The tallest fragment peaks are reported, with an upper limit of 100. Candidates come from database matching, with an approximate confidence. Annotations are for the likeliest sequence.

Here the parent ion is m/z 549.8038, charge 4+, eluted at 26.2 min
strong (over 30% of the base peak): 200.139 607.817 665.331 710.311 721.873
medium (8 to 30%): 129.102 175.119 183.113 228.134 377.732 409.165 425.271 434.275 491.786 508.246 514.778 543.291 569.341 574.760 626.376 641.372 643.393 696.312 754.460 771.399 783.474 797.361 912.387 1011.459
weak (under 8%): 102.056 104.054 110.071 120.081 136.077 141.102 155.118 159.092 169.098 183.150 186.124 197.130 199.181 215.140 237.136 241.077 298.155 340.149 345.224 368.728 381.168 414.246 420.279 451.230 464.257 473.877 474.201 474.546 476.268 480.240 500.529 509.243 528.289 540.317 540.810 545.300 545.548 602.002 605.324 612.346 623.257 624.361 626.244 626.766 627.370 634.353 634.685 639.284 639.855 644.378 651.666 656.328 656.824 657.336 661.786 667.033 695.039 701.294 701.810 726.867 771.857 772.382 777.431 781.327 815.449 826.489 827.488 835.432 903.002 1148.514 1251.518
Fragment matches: 175.119: y(1)+ +R, 345.224: y(3)+ +IG, 771.399: y(7)+, 464.257: y(8)++ +R, 514.778: y(9)++ +T, 607.817: y(10)++ +W, 665.331: y(11)++ +D, 721.873: y(12)++ +I, 543.291: y(14)+++ +GK, 695.039: y(18)+++, 569.341: b(5)+, 754.460: b(7)+ +GK, 377.732: b(7)++, 434.275: b(8)++ +I, 491.786: b(9)++ +D, 656.824: y(11)-NH3++, 368.728: b(7)-H2O++, 425.271: b(8)-H2O++, 199.181: a(2)+, 545.300: p-H2O++++, 545.548: p-NH3++++, 102.056: imm(E), 159.092: imm(W)
Candidates, best first:
* LLRADGKIDWTRPAEEIGR (99%)
Calculated mass: 2195.1811 Da
Error: +2.3 ppm
Organism: Akkermansia muciniphila
Measured neutral mass: 2195.186 Da
Likely interfering peptide: NLPACHVDTGMGFER/3 at m/z 549.59, with 228.134: b(2)+, 451.230: y(3)+, 696.312: y(6)+, 797.361: y(7)+, 912.387: y(8)+, 1011.459: y(9)+, 1148.514: y(10)+, 1251.518: y(11)+

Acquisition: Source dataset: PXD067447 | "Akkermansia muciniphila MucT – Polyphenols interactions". Organism(s): Akkermansia muciniphila ATCC BAA-835. The sample: strain: MucT (ATCC BAA-835); material: cells; medium: basal medium; treatment: vehicle control; time: 12 h. enzyme=trypsin. Spectra were acquired by HCD fragmentation; the instrument was Orbitrap Exploris 480.